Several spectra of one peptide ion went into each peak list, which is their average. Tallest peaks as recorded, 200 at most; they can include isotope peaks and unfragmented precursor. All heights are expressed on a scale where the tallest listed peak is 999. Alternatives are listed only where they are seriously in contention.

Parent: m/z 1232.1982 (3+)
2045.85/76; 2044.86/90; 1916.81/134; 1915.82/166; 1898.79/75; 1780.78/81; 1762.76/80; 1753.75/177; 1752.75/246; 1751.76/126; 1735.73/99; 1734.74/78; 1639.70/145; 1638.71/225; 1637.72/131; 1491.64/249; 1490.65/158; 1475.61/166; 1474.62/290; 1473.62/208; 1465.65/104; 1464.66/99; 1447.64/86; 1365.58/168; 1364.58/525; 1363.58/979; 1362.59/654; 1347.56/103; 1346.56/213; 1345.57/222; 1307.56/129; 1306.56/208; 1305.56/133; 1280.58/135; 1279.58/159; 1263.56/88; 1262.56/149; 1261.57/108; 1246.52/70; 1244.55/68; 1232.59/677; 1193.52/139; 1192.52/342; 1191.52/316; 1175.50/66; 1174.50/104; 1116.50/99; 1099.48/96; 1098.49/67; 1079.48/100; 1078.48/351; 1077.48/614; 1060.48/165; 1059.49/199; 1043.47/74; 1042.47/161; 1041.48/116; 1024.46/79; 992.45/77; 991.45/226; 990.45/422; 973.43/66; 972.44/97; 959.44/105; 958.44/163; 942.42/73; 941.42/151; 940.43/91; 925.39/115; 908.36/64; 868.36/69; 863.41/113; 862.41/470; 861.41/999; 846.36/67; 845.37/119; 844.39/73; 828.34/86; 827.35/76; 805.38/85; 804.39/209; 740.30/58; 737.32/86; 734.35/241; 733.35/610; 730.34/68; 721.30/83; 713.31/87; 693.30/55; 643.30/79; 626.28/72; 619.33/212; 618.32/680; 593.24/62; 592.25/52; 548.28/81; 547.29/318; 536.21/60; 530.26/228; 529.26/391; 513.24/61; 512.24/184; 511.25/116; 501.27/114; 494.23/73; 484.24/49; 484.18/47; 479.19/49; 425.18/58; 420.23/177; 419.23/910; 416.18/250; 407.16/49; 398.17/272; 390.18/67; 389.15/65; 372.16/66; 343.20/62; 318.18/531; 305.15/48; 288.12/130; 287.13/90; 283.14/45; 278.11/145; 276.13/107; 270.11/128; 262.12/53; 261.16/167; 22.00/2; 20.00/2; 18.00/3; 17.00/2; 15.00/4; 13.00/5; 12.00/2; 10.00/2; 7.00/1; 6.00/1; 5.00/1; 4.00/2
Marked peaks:
m/z 861.41: y9
m/z 1363.58: y14
m/z 419.23: y4
m/z 618.32: y6
m/z 1077.48: y11
m/z 733.35: y7
m/z 318.18: y3
m/z 1364.58: y14 M+1
m/z 862.41: y9 M+1
m/z 990.45: y10
m/z 529.26: b5
m/z 1078.48: y11 M+1
m/z 1192.52: y12 M+1
m/z 547.29: y5
m/z 1191.52: y12
m/z 1474.62: y15-NH3
m/z 398.17: b4-H2O
m/z 416.18: b4
m/z 1491.64: y15
m/z 1752.75: y17
m/z 734.35: y7 M+1
m/z 530.26: b5 M+1
m/z 991.45: y10 M+1
m/z 1638.71: y16
m/z 1345.57: y14-H2O
m/z 1346.56: y14-H2O M+1
m/z 619.33: y6 M+1
m/z 804.39: y8
m/z 1473.62: y15-H2O
m/z 1306.56: y13
m/z 1059.49: b10
m/z 512.24: b5-NH3
m/z 420.23: y4 M+1
m/z 1753.75: y17 M+1
m/z 1365.58: y14 M+2
m/z 261.16: y2
m/z 1915.82: y18
m/z 1475.61: y15-NH3 M+1
m/z 1060.48: b10 M+1
m/z 958.44: b9
m/z 1042.47: b10-NH3
m/z 1279.58: b12
m/z 941.42: b9-NH3
m/z 1262.56: b12-NH3
m/z 1639.70: y16 M+1
m/z 278.11: internal YN
m/z 1193.52: y12 M+2
m/z 1280.58: b12 M+1
m/z 1916.81: y18 M+1
m/z 288.12: b3
m/z 1307.56: y13 M+1
m/z 270.11: b3-H2O
m/z 845.37: b8
m/z 511.25: b5-H2O
m/z 1041.48: b10-H2O
m/z 501.27: a5
m/z 863.41: y9 M+2
m/z 1261.57: b12-H2O
m/z 276.13: internal FQ
m/z 959.44: b9 M+1
m/z 1465.65: b14 M+1
m/z 1174.50: y12-NH3
m/z 1347.56: y14-H2O M+2
m/z 1079.48: y11 M+2
m/z 1116.50: b11
m/z 1464.66: b14
m/z 1735.73: y17-NH3
m/z 972.44: y10-H2O
m/z 1099.48: b11-NH3
m/z 940.43: b9-H2O
m/z 2044.86: y19
m/z 287.13: internal QTG
m/z 1263.56: b12-NH3 M+1
m/z 713.31: b7-NH3
m/z 1447.64: b14-NH3
m/z 737.32: y15-H2O++
m/z 828.34: b8-NH3
m/z 805.38: y8 M+1
m/z 548.28: y5 M+1
m/z 1762.76: b16-NH3
m/z 643.30: b6
m/z 1734.74: y17-H2O
m/z 992.45: y10 M+2
m/z 2045.85: y19 M+1
m/z 827.35: b8-H2O
m/z 1898.79: y18-NH3
m/z 1043.47: b10-NH3 M+1
m/z 942.42: b9-NH3 M+1
m/z 844.39: y9-NH3
m/z 626.28: b6-NH3
m/z 868.36: y17-NH3++
m/z 730.34: b7
m/z 390.18: internal NFQ
m/z 1098.49: b11-H2O
m/z 846.36: b8 M+1
m/z 1175.50: y12-NH3 M+1
m/z 372.16: internal GQW
m/z 973.43: y10-H2O M+1
m/z 389.15: internal EYN-H2O
m/z 343.20: internal TQI
m/z 593.24: internal WEYN
m/z 513.24: b5-NH3 M+1
m/z 425.18: internal YNF
m/z 262.12: internal NF
m/z 479.19: internal WEY
m/z 407.16: internal EYN
Peptide call: GETQINSDLTGYGQWEYNFQGN[Deamidated]NSEGADAQTGNK - toss-up, 40%; GETQINSDLTGYGQWEYN[Deamidated]FQGNNSEGADAQTGNK - long shot, 35%; GETQINSDLTGYGQWEYNFQGNN[Deamidated]SEGADAQTGNK - long shot, 25%
Same sequence; the site is what is uncertain.
Protein's organism: Escherichia coli

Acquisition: Source species: Escherichia coli. Fragment ions were generated by HCD.